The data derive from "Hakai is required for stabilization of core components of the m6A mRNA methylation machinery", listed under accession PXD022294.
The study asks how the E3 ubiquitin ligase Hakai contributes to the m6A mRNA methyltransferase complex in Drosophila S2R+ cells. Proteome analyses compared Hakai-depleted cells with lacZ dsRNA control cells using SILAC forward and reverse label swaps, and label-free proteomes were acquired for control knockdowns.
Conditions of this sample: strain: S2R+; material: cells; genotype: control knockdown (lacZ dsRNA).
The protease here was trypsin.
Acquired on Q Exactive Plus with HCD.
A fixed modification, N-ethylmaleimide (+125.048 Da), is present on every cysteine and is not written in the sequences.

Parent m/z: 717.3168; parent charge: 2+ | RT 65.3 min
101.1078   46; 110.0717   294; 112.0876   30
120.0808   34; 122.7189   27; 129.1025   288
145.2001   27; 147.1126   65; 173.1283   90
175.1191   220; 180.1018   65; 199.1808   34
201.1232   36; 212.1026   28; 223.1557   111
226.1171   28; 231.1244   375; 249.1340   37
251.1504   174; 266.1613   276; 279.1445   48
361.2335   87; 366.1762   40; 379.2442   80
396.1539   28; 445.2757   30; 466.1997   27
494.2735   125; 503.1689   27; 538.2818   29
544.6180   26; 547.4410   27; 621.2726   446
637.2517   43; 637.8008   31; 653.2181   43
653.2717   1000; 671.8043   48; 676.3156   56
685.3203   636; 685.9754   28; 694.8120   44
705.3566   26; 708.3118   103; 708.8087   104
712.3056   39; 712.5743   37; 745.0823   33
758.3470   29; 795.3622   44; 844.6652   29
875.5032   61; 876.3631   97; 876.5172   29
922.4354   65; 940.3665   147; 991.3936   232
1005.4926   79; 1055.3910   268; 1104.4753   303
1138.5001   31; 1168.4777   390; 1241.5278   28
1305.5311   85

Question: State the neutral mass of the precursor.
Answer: Subtract 1.00728 from the m/z and multiply the result by 2: 1432.619 Da.

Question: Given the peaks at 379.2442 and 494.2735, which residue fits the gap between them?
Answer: The gap equals 115.0293 and corresponds to aspartate (D), which has a residue mass of 115.0269.

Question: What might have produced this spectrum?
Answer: KHIDCGM(ox)GFER, probability 99%

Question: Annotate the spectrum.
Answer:
a1+ 101.1078
immonium H 110.0717
immonium R-NH3 112.0876
immonium F 120.0808
y1+ 175.1191
internal HI-CO 223.1557
b2-NH3+ 249.1340
internal HI 251.1504
b2+ 266.1613
b3-H2O+ 361.2335
internal HID 366.1762
b3+ 379.2442
b4+ 494.2735
y10-CH4SO++ 621.2726
y10++ 653.2717
parent-CH4SO++ 685.3203
parent-H2O++ 708.3118
parent-NH3++ 708.8087
y6+ 712.3056
y7-CH4SO+ 876.3631
y7+ 940.3665
y8-CH4SO+ 991.3936
y8+ 1055.3910
y9-CH4SO+ 1104.4753
y9+ 1168.4777
y10+ 1305.5311

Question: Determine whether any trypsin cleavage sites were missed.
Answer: Uncut after K1; total 1.